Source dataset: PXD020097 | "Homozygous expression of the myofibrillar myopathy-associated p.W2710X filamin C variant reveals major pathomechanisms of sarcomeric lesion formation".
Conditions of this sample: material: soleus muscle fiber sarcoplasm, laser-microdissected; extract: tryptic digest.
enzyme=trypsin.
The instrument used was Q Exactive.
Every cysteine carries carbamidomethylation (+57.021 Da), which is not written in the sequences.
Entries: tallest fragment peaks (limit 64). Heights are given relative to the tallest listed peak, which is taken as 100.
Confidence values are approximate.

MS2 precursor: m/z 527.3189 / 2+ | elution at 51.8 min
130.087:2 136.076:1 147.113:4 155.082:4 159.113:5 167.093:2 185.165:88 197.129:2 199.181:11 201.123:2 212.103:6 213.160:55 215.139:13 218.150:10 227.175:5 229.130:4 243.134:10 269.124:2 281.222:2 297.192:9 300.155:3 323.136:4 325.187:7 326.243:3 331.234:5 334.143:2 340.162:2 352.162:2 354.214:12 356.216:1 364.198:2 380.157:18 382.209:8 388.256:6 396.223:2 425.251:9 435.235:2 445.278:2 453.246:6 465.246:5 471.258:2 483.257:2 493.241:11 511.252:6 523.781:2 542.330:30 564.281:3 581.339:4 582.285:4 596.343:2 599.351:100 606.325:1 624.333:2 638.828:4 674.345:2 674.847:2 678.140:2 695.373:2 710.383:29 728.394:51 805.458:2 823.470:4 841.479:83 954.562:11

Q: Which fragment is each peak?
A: y1-NH3 130.087, y1 147.113, int. GP 155.082, a2 185.165, int. LL-CO 199.181, y2-NH3 201.123, int. GPG 212.103, b2 213.160, int. LE-CO 215.139, y2 218.150, int. LL 227.175, int. LE 243.134, int. GPGG 269.124, int. LEG 300.155, int. PGGL 325.187, b3 326.243, y3 331.234, int. LLE 356.216, y4 388.256, int. PGGLA 396.223, y5 445.278, y6 542.330, y7 599.351, y8-H2O 710.383, y8 728.394, y9-H2O 823.470, y9 841.479, y10 954.562

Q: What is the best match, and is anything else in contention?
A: VLLEGPGGLAK
Estimated confidence: very strong

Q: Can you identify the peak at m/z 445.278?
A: The ion y5 gives the peak at m/z 445.278; it corresponds to the last 5 residues (GGLAK), charge 1+.

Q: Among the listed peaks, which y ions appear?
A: y1, y2, y3, y4, y5, y6, y7, y8, y9 and y10.

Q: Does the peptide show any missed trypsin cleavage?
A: No, none.

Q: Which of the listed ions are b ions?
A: b2 and b3.